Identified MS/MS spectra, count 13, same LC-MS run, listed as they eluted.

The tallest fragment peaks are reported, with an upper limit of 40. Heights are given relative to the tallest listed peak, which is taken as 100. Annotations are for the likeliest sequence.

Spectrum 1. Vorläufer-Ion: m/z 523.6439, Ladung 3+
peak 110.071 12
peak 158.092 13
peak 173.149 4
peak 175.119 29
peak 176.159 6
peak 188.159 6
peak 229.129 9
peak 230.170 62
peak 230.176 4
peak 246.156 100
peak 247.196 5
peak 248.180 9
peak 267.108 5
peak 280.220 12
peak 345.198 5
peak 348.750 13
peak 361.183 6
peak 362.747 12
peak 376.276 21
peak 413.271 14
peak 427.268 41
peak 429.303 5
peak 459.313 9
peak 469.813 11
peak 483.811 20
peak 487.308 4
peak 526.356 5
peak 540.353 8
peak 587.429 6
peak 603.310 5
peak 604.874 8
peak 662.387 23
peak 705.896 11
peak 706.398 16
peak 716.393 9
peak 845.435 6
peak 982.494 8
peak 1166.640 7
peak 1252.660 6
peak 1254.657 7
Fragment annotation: 175.119 [y1], 246.156 [y2], 361.183 [y3], 603.310 [y5], 716.393 [y6], 845.435 [y7], 982.494 [y8], 587.429 [b1], 362.747 [b2++], 427.268 [b3++], 483.811 [b4++], 540.353 [b5++], 604.874 [b6++], 662.387 [b7++], 158.092 [y1-NH3], 229.129 [y2-NH3], 267.108 [int HE], 110.071 [Imm-H], 230.170 [tag ion]
Putative peptide: [TMT6plex]-K[TMT6plex]HELLEDAR
Confidence in the match: secure

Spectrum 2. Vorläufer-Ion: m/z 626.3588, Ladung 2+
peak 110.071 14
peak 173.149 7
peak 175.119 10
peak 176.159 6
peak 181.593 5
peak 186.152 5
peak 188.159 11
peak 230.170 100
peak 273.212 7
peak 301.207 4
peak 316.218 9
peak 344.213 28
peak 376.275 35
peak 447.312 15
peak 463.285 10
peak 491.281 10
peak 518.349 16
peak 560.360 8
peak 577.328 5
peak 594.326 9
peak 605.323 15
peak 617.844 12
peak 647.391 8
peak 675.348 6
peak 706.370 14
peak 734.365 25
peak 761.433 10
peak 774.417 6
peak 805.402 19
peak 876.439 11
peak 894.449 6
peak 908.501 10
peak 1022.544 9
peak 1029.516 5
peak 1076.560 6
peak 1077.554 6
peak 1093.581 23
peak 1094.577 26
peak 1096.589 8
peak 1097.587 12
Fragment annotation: 376.275 [y1], 447.312 [y2], 518.349 [y3], 647.391 [y4], 761.433 [y5], 908.501 [y6], 344.213 [b1], 491.281 [b2], 605.323 [b3], 734.365 [b4], 805.402 [b5], 876.439 [b6], 316.218 [a1], 463.285 [a2], 577.328 [a3], 706.370 [a4], 617.844 [prec-NH3++], 230.170 [tag ion]
Putative peptide: [TMT6plex]-NFNEAAK[TMT6plex]
Confidence in the match: secure

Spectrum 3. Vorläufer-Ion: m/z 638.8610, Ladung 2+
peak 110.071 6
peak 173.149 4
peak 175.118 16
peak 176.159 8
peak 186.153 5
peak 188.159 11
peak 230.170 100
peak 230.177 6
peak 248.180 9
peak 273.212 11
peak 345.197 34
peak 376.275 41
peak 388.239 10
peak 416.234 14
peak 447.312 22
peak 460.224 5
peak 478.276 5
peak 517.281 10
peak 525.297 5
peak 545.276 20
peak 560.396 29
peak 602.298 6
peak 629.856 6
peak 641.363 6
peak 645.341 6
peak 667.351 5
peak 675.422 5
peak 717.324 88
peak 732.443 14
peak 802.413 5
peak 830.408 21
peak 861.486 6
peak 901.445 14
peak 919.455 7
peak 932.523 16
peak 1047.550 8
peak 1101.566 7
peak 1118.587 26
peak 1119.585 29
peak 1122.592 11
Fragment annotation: 376.275 [y1], 447.312 [y2], 560.396 [y3], 675.422 [y4], 732.443 [y5], 861.486 [y6], 932.523 [y7], 345.197 [b1], 416.234 [b2], 545.276 [b3], 602.298 [b4], 717.324 [b5], 830.408 [b6], 901.445 [b7], 388.239 [a2], 517.281 [a3], 802.413 [a6], 629.856 [prec-H2O++], 230.170 [tag ion]
Putative peptide: [TMT6plex]-DAEGDIAK[TMT6plex]
Confidence in the match: secure

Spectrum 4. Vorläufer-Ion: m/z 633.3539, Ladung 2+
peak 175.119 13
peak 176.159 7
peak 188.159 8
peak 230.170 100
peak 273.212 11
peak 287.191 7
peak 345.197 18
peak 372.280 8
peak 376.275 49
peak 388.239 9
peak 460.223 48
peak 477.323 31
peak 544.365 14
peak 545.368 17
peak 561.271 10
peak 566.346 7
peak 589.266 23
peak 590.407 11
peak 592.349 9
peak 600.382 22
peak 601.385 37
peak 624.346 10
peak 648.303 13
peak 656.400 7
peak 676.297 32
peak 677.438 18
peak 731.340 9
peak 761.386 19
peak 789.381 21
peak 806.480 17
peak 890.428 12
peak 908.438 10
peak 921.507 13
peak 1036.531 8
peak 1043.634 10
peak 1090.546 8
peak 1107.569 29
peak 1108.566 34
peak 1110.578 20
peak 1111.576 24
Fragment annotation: 376.275 [y1], 477.323 [y2], 590.407 [y3], 677.438 [y4], 806.480 [y5], 921.507 [y6], 345.197 [b1], 460.223 [b2], 589.266 [b3], 676.297 [b4], 789.381 [b5], 890.428 [b6], 561.271 [a3], 648.303 [a4], 761.386 [a5], 624.346 [prec-H2O++], 230.170 [tag ion]
Putative peptide: [TMT6plex]-DDESLTK[TMT6plex]
Confidence in the match: secure

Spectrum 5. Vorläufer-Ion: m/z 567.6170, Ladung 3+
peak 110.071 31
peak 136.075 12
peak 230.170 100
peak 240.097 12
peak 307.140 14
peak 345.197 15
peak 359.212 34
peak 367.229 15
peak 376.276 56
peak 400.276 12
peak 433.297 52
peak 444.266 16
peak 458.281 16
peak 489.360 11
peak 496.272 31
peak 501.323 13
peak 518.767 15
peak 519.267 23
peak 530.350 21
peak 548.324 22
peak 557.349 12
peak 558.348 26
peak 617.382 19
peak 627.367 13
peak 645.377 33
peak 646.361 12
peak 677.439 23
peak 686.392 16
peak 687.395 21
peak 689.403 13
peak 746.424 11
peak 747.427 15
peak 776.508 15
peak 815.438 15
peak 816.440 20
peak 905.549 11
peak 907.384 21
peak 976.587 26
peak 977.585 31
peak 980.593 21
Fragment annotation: 376.276 [y1], 433.297 [y2], 530.350 [y3], 907.384 [b7], 518.767 [y8-NH3++], 136.075 [Imm-Y], 230.170 [tag ion]
Putative peptide: [TMT6plex]-SDSEGSDYTPGK[TMT6plex]
Confidence in the match: probable
Further peaks fit a co-eluting peptide: [TMT6plex]-DVIEEHGPSEK[TMT6plex], 3+, precursor 566.64. Ions: 444.266 [b2], 557.349 [b3], 686.392 [b4], 689.403 [y4], 746.424 [y5], 815.438 [b5]

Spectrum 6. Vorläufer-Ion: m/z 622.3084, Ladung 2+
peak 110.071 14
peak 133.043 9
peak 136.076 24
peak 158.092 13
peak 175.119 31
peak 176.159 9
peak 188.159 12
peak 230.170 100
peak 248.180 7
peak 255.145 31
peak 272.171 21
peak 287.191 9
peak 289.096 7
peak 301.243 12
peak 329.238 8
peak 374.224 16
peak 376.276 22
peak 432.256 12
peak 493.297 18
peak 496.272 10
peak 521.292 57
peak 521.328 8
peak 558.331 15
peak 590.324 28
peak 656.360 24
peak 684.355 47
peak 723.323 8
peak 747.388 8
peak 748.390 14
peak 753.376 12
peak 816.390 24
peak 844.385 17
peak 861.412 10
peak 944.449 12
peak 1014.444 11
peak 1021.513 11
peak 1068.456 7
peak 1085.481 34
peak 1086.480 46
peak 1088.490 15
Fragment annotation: 175.119 [y1], 272.171 [y2], 723.323 [y5], 287.191 [b1], 374.224 [b2], 521.292 [b3], 684.355 [b4], 844.385 [b5], 158.092 [y1-NH3], 255.145 [y2-NH3], 493.297 [a3], 656.360 [a4], 816.390 [a5], 133.043 [Imm-C(cam)], 136.076 [Imm-Y], 230.170 [tag ion]
Putative peptide: [TMT6plex]-GSFYC[Carbamidomethyl]QPR
Confidence in the match: secure

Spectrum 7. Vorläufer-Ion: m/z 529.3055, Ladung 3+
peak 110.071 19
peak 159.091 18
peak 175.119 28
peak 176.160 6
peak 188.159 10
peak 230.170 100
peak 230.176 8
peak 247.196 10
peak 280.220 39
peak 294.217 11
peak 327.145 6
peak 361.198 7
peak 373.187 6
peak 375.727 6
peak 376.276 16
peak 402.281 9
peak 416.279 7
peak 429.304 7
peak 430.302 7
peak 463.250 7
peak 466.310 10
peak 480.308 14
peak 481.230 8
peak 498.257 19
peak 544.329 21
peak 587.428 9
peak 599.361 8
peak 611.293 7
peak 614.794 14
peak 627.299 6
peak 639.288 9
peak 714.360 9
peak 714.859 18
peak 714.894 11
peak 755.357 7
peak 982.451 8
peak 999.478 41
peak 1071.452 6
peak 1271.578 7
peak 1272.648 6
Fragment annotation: 175.119 [y1], 361.198 [y2], 498.257 [y3], 627.299 [y4], 755.357 [y5], 999.478 [y7], 587.428 [b1], 294.217 [b1++], 416.279 [b3++], 480.308 [b4++], 481.230 [y3-NH3], 982.451 [y7-NH3], 373.187 [int PFQ], 639.288 [int PFQEH], 110.071 [Imm-H], 159.091 [Imm-W], 230.170 [tag ion]
Putative peptide: [TMT6plex]-K[TMT6plex]PFQEHWR
Confidence in the match: secure

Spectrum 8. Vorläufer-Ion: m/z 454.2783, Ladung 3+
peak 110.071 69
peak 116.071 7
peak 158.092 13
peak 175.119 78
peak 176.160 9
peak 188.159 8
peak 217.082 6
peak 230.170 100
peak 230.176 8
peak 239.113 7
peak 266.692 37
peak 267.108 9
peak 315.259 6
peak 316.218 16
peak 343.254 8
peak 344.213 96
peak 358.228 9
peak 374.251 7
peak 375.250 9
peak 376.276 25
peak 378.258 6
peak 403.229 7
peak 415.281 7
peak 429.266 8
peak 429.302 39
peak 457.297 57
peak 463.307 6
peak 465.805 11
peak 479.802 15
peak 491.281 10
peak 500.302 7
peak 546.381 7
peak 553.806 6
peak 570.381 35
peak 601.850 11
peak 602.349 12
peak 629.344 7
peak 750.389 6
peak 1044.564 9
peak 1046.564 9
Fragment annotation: 175.119 [y1], 403.229 [y3], 343.254 [b1], 415.281 [b3++], 479.802 [b4++], 158.092 [y1-NH3], 315.259 [a1], 230.170 [tag ion]
Putative peptide: [TMT6plex]-IK[TMT6plex]EELDR
Confidence in the match: probable

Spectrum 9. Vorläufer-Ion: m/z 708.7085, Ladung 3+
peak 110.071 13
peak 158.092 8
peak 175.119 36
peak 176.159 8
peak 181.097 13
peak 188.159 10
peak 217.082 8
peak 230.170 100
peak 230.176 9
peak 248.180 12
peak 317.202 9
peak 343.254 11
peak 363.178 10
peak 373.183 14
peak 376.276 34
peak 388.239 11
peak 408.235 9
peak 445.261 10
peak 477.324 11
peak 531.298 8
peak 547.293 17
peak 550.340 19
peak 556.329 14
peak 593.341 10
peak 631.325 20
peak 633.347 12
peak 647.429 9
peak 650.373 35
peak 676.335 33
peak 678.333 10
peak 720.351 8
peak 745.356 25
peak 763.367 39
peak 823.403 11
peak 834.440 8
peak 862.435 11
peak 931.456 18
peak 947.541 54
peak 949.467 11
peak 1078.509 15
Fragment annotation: 175.119 [y1], 650.373 [y5], 947.541 [y8], 317.202 [b1], 547.293 [b3], 676.335 [b4], 763.367 [b5], 862.435 [b6], 949.467 [b7], 1078.509 [b8], 158.092 [y1-NH3], 408.235 [y3-NH3], 633.347 [y5-NH3], 745.356 [b5-H2O], 931.456 [b7-H2O], 834.440 [a6], 217.082 [int ES], 363.178 [int PQH], 110.071 [Imm-H], 230.170 [tag ion]
Putative peptide: [TMT6plex]-STEESVSEVPTVPQHIR
Confidence in the match: secure

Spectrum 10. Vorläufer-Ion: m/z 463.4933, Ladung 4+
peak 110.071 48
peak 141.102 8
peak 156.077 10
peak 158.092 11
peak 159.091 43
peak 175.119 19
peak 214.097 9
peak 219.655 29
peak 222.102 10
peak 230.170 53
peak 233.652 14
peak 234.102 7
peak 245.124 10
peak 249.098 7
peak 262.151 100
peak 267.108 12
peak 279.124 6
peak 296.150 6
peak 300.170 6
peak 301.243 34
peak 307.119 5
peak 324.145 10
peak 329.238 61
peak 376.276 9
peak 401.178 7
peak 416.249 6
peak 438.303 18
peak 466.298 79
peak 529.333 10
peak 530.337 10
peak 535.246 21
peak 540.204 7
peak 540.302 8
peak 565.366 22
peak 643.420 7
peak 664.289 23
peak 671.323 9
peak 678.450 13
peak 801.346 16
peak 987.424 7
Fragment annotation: 175.119 [y1], 262.151 [y2], 535.246 [y5], 664.289 [y6], 801.346 [y7], 401.178 [y7++], 987.424 [y8], 329.238 [b1], 466.298 [b2], 233.652 [b2++], 565.366 [b3], 678.450 [b4], 158.092 [y1-NH3], 245.124 [y2-NH3], 301.243 [a1], 438.303 [a2], 249.098 [int HE-H2O], 267.108 [int HE], 296.150 [int WH-CO], 300.170 [int LW], 324.145 [int WH], 110.071 [Imm-H], 159.091 [Imm-W], 230.170 [tag ion]
Putative peptide: [TMT6plex]-VHVLWWHESADSR
Confidence in the match: secure

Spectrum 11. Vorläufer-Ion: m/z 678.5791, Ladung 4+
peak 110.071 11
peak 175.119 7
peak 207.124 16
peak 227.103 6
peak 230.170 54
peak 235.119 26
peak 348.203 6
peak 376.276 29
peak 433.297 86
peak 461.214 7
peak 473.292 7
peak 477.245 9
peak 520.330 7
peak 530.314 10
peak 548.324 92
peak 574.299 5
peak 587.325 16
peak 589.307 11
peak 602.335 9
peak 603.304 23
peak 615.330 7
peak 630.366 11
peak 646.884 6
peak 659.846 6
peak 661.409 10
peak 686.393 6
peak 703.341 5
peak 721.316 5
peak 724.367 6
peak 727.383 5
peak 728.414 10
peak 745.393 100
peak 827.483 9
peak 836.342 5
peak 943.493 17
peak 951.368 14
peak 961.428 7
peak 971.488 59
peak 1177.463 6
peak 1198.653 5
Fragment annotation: 376.276 [y1], 433.297 [y2], 548.324 [y3], 661.409 [y4], 630.366 [b3], 745.393 [b4], 971.488 [b6], 603.304 [b8++], 659.846 [b9++], 724.367 [b10++], 961.428 [b14++], 530.314 [y3-H2O], 727.383 [b4-H2O], 477.245 [b6-H2O++], 943.493 [a6], 207.124 [int PH-CO], 227.103 [int PE], 235.119 [int PH], 348.203 [int PHL], 461.214 [int PEPH], 473.292 [int K[TMT6plex]D], 574.299 [int PEPHL], 602.335 [int EK[TMT6plex]D], 703.341 [int PEPHLE], 721.316 [int PHLEED], 110.071 [Imm-H], 230.170 [tag ion]
Putative peptide: [Acetyl]-TEK[TMT6plex]DPEPHLEEDDDELDGK[TMT6plex]
Confidence in the match: secure

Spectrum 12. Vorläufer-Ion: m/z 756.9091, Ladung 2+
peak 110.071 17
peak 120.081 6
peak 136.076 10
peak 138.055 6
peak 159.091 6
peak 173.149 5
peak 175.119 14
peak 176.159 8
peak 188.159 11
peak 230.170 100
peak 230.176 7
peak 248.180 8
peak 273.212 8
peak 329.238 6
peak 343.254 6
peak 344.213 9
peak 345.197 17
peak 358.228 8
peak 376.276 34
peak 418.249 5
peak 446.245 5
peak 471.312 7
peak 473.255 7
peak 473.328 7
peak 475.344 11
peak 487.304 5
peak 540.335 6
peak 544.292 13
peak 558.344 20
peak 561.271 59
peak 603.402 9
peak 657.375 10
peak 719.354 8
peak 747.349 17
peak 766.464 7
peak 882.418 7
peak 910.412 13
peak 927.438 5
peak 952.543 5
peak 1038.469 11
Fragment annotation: 376.276 [y1], 475.344 [y2], 603.402 [y3], 766.464 [y4], 952.543 [y5], 345.197 [b1], 446.245 [b2], 561.271 [b3], 747.349 [b4], 910.412 [b5], 1038.469 [b6], 418.249 [a2], 719.354 [a4], 882.418 [a5], 136.076 [Imm-Y], 159.091 [Imm-W], 230.170 [tag ion]
Putative peptide: [TMT6plex]-DTDWYQVK[TMT6plex]
Confidence in the match: secure

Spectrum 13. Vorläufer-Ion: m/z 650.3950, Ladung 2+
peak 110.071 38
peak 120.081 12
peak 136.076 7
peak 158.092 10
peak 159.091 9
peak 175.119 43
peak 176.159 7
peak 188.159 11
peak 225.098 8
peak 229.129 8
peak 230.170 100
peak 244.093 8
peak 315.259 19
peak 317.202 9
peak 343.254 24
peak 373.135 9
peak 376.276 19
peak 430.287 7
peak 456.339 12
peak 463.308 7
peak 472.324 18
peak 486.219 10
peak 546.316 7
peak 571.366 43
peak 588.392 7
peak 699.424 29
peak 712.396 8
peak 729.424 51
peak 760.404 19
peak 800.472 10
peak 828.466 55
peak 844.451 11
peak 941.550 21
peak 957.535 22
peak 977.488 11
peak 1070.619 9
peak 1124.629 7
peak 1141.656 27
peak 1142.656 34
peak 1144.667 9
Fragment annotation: 175.119 [y1], 472.324 [y4], 729.424 [y6], 844.451 [y7], 957.535 [y8], 343.254 [b1], 456.339 [b2], 571.366 [b3], 699.424 [b4], 828.466 [b5], 941.550 [b6], 158.092 [y1-NH3], 229.129 [y2-NH3], 712.396 [y6-NH3], 315.259 [a1], 800.472 [a5], 244.093 [int DQ], 373.135 [int DQE], 486.219 [int IDQE], 230.170 [tag ion]
Putative peptide: [TMT6plex]-IIDQELLAR
Confidence in the match: secure

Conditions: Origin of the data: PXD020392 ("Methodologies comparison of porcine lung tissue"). Biological source: Sus scrofa domesticus. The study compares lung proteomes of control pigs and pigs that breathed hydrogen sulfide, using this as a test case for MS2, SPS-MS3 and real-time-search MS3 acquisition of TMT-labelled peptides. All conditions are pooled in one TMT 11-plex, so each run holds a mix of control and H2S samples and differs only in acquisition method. Conditions of this sample: material: lung tissue; tmt mix: control and hydrogen sulfide inhalation lung samples; fraction: fraction 4. Digest: trypsin. MS instrument: Orbitrap Fusion Lumos | fragmentation: HCD.